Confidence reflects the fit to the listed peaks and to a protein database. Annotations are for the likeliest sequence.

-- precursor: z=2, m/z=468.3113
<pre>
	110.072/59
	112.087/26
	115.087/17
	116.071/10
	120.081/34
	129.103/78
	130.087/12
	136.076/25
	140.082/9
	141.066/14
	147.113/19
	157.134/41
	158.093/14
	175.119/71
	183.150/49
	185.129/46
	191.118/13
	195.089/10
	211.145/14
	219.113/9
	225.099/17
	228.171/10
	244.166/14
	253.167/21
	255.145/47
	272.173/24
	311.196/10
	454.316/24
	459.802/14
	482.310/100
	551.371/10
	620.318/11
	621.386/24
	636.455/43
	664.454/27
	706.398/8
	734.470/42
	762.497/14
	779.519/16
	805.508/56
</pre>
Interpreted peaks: 175.119 [y1] | 272.173 [y2] | 482.310 [y4] | 185.129 [b2] | 454.316 [b4] | 551.371 [b5] | 664.454 [b6] | 158.093 [y1-NH3] | 255.145 [y2-NH3] | 621.386 [y5-NH3] | 311.196 [y5-NH3++] | 734.470 [y6-NH3] | 805.508 [y7-NH3] | 157.134 [a2] | 636.455 [a6] | 459.802 [prec-NH3++] | 183.150 [PI-CO internal] | 211.145 [PI internal] | 112.087 [imm(R-NH3)]
Proposed peptides:
  IALRPIPR (0.99)
Mods: none; Monoisotopic mass: 934.6076 Da; Share of listed intensity explained: 62%; Backbone bonds with an ion: 5 of 7; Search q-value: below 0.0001; Protein: Grp1p (NCU07735, Q7S8Q6); Position in protein: 259-266; Precursor neutral mass: 934.608 Da

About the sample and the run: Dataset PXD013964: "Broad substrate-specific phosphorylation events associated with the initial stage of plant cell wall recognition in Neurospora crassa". Source species: Neurospora crassa. Digestion was done with trypsin. Spectra were acquired on Q Exactive.